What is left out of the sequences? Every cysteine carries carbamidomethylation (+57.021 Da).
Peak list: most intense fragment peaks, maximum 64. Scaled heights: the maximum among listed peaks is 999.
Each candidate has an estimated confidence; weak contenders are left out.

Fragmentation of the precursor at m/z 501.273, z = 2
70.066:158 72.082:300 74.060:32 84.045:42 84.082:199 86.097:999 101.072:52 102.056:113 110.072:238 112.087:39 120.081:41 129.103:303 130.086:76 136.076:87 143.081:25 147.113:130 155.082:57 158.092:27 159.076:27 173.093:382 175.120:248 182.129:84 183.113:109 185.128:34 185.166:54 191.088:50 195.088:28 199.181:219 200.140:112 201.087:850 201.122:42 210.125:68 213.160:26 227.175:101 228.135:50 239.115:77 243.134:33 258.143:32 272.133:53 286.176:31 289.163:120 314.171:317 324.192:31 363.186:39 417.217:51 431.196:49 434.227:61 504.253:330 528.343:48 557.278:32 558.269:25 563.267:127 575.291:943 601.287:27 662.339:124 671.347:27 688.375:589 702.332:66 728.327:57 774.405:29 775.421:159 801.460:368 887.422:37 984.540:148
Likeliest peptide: AELLASQNR (secure, 99%)
Elemental formula: C41H72N14O15; Monoisotopic mass: 1000.5302 Da; Source protein: histidine kinase (barA1, A0ABY3YRU7); Residues: 834-842; Neutral mass: 1000.531 Da; Order taken from the database: A1-E2
Annotated peaks:
- imm(E-H2O), 84.045
- imm(L/I), 86.097
- imm(Q), 101.072
- imm(E), 102.056
- imm(R-NH3), 112.087
- y1-NH3, 158.092
- internal AS, 159.076
- a2, 173.093
- y1, 175.120
- internal LA, 185.128
- internal LL-CO, 199.181
- b2, 201.087
- internal LL, 227.175
- internal EL, 243.134
- y2-NH3, 272.133
- a3, 286.176
- y2, 289.163
- b3, 314.171
- y3, 417.217
- y4, 504.253
- y5-H2O, 557.278
- y5-NH3, 558.269
- y5, 575.291
- y6-NH3, 671.347
- y6, 688.375
- y7, 801.460

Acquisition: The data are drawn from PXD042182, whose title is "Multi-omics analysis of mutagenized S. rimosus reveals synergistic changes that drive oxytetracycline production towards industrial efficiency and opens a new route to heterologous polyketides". The sample was taken from Streptomyces rimosus subsp. rimosus. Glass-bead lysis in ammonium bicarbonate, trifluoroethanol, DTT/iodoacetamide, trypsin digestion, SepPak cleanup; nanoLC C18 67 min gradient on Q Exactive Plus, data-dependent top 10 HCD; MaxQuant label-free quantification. Recorded for this sample: material: cells. Digested with trypsin. Fragments with a clear isotope pattern were recalculated as singly charged ions.